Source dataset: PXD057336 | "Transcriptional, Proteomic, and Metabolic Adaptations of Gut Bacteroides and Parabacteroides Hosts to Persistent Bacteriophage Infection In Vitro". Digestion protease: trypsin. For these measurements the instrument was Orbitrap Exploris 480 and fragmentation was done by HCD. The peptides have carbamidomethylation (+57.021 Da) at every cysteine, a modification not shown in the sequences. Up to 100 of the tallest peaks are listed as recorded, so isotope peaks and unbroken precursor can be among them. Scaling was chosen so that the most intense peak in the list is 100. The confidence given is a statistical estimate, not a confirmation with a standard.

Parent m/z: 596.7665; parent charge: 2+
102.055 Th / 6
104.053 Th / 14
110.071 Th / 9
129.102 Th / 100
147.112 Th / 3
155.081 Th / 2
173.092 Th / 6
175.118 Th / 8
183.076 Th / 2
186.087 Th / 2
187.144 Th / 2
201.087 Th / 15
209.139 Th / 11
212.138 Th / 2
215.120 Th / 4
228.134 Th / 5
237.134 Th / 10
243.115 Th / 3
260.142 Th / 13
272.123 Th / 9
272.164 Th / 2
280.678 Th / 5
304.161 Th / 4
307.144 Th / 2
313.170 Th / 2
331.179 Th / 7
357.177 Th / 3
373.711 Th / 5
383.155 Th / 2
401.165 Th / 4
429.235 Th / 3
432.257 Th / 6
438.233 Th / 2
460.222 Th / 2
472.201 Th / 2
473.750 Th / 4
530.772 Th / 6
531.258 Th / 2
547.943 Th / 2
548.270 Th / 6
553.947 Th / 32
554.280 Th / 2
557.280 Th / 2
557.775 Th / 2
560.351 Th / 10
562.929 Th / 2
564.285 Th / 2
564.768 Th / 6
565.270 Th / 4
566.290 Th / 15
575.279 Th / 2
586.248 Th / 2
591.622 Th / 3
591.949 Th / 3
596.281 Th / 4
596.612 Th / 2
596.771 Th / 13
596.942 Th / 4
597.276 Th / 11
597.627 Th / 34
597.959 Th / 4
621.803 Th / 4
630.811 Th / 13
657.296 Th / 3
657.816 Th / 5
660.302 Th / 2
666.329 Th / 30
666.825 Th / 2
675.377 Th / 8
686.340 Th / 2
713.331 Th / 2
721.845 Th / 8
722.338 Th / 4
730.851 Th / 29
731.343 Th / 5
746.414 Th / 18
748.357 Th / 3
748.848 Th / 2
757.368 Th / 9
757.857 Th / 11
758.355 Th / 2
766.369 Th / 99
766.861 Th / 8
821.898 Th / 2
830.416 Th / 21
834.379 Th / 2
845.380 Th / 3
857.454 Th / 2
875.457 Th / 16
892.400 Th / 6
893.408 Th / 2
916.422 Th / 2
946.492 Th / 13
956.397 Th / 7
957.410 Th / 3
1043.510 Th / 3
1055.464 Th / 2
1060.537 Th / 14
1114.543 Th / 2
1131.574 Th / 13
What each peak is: y1 at 147.112, y2 at 307.144, y6 at 722.338, y8 at 956.397, y9 at 1055.464, b2 at 237.134, y1-H2O at 129.102, y8-CH4SO at 892.400, a2 at 209.139, precursor-CH4SO 2+ at 564.768, M immonium at 104.053, H immonium at 110.071, precursor-CH4SO 2+ iso1 at 565.270, y8-CH4SO iso1 at 893.408
Interpretation: HVSM[+15.9949]IACACK
Reliability: highly likely
Mods: oxidation on M4 | Elemental formula: C47H81N15O15S3 | Intensity explained: 22% | Neutral mass: 1191.518 Da